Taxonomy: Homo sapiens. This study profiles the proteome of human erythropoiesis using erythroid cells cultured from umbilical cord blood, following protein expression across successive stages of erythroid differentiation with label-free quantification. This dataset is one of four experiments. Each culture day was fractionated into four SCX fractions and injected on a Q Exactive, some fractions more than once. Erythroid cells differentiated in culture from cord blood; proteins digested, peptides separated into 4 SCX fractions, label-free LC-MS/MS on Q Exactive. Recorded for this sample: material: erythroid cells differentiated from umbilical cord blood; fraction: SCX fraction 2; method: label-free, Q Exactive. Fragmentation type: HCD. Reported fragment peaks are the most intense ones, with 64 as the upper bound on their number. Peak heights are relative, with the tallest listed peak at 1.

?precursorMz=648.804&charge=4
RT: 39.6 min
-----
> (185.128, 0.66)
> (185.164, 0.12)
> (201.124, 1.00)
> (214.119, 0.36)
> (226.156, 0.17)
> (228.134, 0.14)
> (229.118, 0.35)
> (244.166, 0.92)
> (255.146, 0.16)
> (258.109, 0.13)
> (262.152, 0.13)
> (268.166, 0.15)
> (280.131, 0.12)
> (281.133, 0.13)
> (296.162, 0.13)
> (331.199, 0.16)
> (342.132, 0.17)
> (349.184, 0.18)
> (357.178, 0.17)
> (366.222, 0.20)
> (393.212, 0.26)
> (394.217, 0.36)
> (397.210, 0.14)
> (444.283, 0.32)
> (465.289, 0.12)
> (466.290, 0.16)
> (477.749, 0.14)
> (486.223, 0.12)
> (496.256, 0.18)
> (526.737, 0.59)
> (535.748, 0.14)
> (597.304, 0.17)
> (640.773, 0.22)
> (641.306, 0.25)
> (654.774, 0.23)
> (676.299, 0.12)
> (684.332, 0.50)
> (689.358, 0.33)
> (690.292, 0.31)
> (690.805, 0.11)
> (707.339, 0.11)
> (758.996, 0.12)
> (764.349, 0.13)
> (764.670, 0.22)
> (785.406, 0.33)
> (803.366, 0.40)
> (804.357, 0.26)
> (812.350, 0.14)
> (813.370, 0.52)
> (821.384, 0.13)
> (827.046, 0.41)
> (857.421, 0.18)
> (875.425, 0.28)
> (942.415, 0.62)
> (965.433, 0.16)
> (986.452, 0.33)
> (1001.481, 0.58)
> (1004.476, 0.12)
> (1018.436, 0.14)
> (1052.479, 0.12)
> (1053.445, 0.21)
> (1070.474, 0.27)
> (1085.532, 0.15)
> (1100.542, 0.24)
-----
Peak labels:
244.17: y2
185.13: b2
1001.48: y9
827.05: y22^3
803.37: y21^3
785.41: y7
444.28: y4
1100.54: y10
342.13: internal-PED
226.16: y2-H2O
331.20: y3
965.43: y17^2
Suggested sequence: IAVQNHSSETC[Carbamidomethyl]QHVSEPEDLSPK, probability 0.90
Modified residues: carbamidomethylation on C11